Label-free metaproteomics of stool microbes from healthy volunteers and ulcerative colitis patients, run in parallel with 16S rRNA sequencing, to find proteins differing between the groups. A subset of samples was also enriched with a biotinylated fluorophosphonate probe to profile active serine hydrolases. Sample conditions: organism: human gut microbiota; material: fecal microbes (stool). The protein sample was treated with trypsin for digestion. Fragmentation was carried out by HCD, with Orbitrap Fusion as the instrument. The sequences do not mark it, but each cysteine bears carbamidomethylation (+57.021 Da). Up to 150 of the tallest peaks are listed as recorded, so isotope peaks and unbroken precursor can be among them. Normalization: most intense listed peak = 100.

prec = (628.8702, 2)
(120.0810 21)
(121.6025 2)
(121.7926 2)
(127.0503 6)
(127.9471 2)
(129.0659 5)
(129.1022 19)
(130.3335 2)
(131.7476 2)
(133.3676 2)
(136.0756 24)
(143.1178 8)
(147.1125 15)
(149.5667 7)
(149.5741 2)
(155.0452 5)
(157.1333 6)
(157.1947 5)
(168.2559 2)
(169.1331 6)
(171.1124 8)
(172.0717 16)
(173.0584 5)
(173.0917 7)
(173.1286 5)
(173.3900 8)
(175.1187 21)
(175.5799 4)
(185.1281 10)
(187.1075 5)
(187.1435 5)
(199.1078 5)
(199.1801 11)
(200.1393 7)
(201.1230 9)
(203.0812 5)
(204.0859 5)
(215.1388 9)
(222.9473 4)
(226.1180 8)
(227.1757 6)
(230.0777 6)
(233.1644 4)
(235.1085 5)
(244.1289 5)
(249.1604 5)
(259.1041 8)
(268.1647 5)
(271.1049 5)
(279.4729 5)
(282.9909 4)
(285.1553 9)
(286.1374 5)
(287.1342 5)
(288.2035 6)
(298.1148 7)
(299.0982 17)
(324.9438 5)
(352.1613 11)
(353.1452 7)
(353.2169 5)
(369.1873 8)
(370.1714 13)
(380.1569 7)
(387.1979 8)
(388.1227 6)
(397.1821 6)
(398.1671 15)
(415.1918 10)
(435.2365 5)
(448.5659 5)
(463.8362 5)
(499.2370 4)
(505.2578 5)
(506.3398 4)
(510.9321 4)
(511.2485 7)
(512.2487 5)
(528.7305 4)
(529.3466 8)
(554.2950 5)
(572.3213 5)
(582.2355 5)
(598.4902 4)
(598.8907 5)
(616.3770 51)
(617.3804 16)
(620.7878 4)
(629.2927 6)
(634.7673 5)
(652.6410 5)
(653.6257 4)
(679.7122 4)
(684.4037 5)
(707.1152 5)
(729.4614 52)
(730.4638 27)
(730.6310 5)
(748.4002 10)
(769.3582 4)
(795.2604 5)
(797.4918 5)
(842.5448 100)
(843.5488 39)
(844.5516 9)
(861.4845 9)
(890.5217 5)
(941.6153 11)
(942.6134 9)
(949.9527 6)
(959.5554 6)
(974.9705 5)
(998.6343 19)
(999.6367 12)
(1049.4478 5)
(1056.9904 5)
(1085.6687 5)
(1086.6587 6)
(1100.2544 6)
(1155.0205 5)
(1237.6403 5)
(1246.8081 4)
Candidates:
  GNSGVILSQILR | tentative
  GNSGVILSQIIR | tentative
Measured neutral mass: 1255.726 Da
Peaks accounted for under the best match:
155.0452  b2-NH3
172.0717  b2
173.1286  LS-CO internal
175.1187  y1
199.1801  IL-CO internal
201.1230  LS internal
226.1180  SGV-H2O internal
227.1757  IL internal
244.1289  SGV internal
259.1041  b3
288.2035  y2
298.1148  b4-H2O
299.0982  b4-NH3
387.1979  a5
397.1821  b5-H2O
398.1671  b5-NH3
415.1918  b5
511.2485  b6-NH3
512.2487  b6-NH3 isotope
529.3466  y4
616.3770  y5
617.3804  y5 isotope
729.4614  y6
730.4638  y6 isotope
842.5448  y7
843.5488  y7 isotope
844.5516  y7 2nd isotope
941.6153  y8
942.6134  y8 isotope
998.6343  y9
999.6367  y9 isotope
1085.6687  y10